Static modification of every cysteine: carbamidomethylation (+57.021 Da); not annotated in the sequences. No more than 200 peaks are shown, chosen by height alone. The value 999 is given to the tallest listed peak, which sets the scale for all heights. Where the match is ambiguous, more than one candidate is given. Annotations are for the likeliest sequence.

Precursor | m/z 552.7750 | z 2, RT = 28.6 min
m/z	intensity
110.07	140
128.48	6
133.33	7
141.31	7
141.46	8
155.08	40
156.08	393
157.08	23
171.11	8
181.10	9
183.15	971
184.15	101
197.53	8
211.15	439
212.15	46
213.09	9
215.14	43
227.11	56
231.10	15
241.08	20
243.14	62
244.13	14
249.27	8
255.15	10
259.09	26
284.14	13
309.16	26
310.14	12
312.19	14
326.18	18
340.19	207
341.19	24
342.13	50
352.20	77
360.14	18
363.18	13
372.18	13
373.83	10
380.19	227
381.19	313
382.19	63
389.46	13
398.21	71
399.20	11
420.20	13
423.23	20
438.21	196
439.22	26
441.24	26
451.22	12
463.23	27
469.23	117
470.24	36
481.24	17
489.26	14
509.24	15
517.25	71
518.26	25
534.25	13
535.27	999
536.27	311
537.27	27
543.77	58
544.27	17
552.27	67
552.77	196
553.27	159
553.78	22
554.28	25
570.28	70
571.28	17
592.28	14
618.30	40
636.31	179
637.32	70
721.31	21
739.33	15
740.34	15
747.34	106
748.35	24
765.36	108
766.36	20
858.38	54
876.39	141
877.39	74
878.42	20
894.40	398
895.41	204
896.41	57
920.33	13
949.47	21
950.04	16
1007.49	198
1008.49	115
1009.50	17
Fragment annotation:
mz,ion
110.07,imm(H)
155.08,PG internal
156.08,y1
157.08,y1 13C
183.15,a2
184.15,a2 13C
211.15,b2
212.15,b2 13C
213.09,ET-H2O internal
215.14,LE-CO internal
227.11,y2
231.10,ET internal
241.08,EE-H2O internal
243.14,LE internal
259.09,EE internal
284.14,y3
309.16,PGPG internal
312.19,a3
340.19,b3
341.19,b3 13C
342.13,EET-H2O internal
360.14,EET internal
363.18,y4-H2O
372.18,LEE internal
380.19,PGPGA internal
381.19,y4
382.19,y4 13C
438.21,y5
439.22,y5 13C
441.24,a4
451.22,b4-H2O
469.23,b4
470.24,b4 13C
535.27,y6
536.27,y6 13C
537.27,y6 13C2
543.77,precursor-H2O^2
544.27,precursor-H2O^2 13C
552.77,precursor^2
553.27,precursor^2 13C
553.78,precursor^2 13C2
554.28,precursor^2 13C3
570.28,b5
571.28,b5 13C
618.30,y7-H2O
636.31,y7
637.32,y7 13C
747.34,y8-H2O
748.35,y8-H2O 13C
765.36,y8
766.36,y8 13C
876.39,y9-H2O
877.39,y9-H2O 13C
894.40,y9
895.41,y9 13C
896.41,y9 13C2
949.47,b10
1007.49,y10
1008.49,y10 13C
1009.50,y10 13C2
Shortlist:
- PLEETPGPGAH	99%
Precursor error: +9.7 ppm; Protein: Protein CIMAP1D (CIMAP1D, Q3SX64); Protein positions: 233-243; Taxon: Homo sapiens; Neutral mass: 1103.535 Da

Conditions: The sample analysed here came from Homo sapiens. Note that fragmentation was by HCD.